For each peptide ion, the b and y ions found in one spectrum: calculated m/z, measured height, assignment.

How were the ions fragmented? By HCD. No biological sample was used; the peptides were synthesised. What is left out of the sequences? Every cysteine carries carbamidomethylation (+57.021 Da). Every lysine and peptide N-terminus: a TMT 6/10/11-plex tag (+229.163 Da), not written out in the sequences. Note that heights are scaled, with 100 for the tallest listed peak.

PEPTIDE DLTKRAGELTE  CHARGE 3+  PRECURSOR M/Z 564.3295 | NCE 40
148.060  69 <y1>, 249.108  74 <y2>, 345.197  93 <b1>, 458.281  40 <b2>, 458.797  43 <b4(2+)>
536.848  7 <b5(2+)>, 559.329  17 <b3>, 600.877  7 <b7(2+)>, 617.354  19 <y9(2+)>, 665.398  64 <b8(2+)>
673.896  100 <y10(2+)>, 775.394  10 <y7>

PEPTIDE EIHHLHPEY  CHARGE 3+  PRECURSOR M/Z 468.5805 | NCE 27
182.081  20 <y1>, 305.182  6 <b3(2+)>, 311.124  5 <y2>, 359.213  18 <b1>, 373.711  47 <b4(2+)>
398.193  10 <y6(2+)>, 408.177  61 <y3>, 430.253  33 <b5(2+)>, 472.297  33 <b2>, 498.782  100 <b6(2+)>
523.264  2 <y8(2+)>, 545.235  3 <y4>, 547.309  3 <b7(2+)>, 609.356  67 <b3>, 611.830  21 <b8(2+)>
658.320  5 <y5>, 746.415  27 <b4>, 795.378  8 <y6>, 859.499  46 <b5>, 996.558  2 <b6>

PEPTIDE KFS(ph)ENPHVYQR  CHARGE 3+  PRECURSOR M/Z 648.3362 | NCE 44
175.119  100 <y1>, 294.218  22 <b1(2+)>, 303.178  13 <y2>, 351.688  14 <y5(2+)>, 367.752  10 <b2(2+)>
400.214  4 <y6(2+)>, 466.241  31 <y3>, 565.309  41 <y4>, 587.428  12 <b1>, 702.368  14 <y5>
799.421  28 <y6>, 913.464  9 <y7>, 1042.506  2 <y8>

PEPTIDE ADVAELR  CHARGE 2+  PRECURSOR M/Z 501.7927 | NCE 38
175.119  50 <y1>, 288.203  100 <y2>, 301.207  9 <b1>, 416.234  45 <b2>, 417.246  6 <y3>
488.283  4 <y4>, 515.303  26 <b3>, 586.340  41 <b4>, 587.351  37 <y5>, 702.378  6 <y6>
715.382  63 <b5>, 828.466  7 <b6>

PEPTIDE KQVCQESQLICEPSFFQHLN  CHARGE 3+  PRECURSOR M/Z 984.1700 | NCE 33
133.061  7 <y1>, 294.218  3 <b1(2+)>, 358.247  1 <b2(2+)>, 383.204  26 <y3>, 407.781  7 <b3(2+)>
487.797  7 <b4(2+)>, 495.246  3 <y8(2+)>, 511.262  4 <y4>, 551.826  13 <b5(2+)>, 587.428  8 <b1>
616.347  32 <b6(2+)>, 658.331  5 <y5>, 659.863  26 <b7(2+)>, 723.892  100 <b8(2+)>, 780.434  97 <b9(2+)>
805.399  3 <y6>, 814.555  4 <b3>, 836.976  51 <b10(2+)>, 916.992  21 <b11(2+)>, 981.513  45 <b12(2+)>
989.484  21 <y8>, 1073.555  5 <b14(2+)>, 1102.644  4 <b5>, 1118.526  4 <y9>, 1147.090  3 <b15(2+)>
1220.624  4 <b16(2+)>, 1231.687  5 <b6>, 1278.557  9 <y10>, 1284.653  7 <b17(2+)>, 1318.719  5 <b7>
1391.641  4 <y11>, 1446.777  4 <b8>, 1672.946  3 <b10>

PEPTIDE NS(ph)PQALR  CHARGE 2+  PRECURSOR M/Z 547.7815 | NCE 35
175.119  45 <y1>, 288.203  8 <y2>, 344.213  9 <b1>, 359.240  7 <y3>, 487.299  3 <y4>
511.211  18 <b2>, 584.352  100 <y5>, 736.323  7 <b4>, 807.360  10 <b5>, 920.444  6 <b6>

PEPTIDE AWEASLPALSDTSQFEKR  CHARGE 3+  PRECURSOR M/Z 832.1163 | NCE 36
175.119  23 <y1>, 266.692  36 <y2(2+)>, 301.207  55 <b1>, 487.287  27 <b2>, 512.293  5 <y6(2+)>
532.377  14 <y2>, 562.817  100 <y7(2+)>, 616.329  50 <b3>, 620.330  5 <y8(2+)>, 663.846  9 <y9(2+)>
687.366  36 <b4>, 720.388  9 <y10(2+)>, 774.398  82 <b5>, 804.433  82 <y12(2+)>, 808.488  9 <y4>
860.975  9 <y13(2+)>, 887.482  77 <b6>, 904.491  14 <y14(2+)>, 940.010  18 <y15(2+)>, 1004.531  14 <y16(2+)>
1023.578  9 <y6>, 1055.572  23 <b8>, 1097.571  14 <y17(2+)>, 1124.626  23 <y7>, 1160.615  14 <b17(2+)>
1168.656  23 <b9>, 1239.653  14 <y8>, 1326.685  27 <y9>, 1370.715  14 <b11>, 1439.769  9 <y10>
1510.806  9 <y11>, 1607.859  41 <y12>

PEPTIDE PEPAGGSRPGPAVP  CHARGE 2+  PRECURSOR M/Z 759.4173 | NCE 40
116.071  10 <y1>, 215.139  5 <y2>, 327.223  4 <b1>, 456.266  70 <b2>, 491.269  11 <b8(2+)>
531.788  4 <y12(2+)>, 537.303  5 <y6>, 568.307  4 <b10(2+)>, 616.833  3 <b11(2+)>, 624.355  11 <b4>
652.351  22 <b12(2+)>, 681.377  6 <b5>, 701.886  13 <b13(2+)>, 738.398  6 <b6>, 825.430  9 <b7>
894.479  9 <y10>, 965.516  20 <y11>, 1062.569  100 <y12>, 1191.612  11 <y13>

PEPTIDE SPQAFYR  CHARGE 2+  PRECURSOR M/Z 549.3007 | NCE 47
175.119  100 <y1>, 317.202  73 <b1>, 338.182  15 <y2>, 414.255  2 <b2>, 485.251  8 <y3>
542.314  74 <b3>, 556.288  14 <y4>, 613.351  53 <b4>, 684.346  6 <y5>, 760.419  8 <b5>
781.399  21 <y6>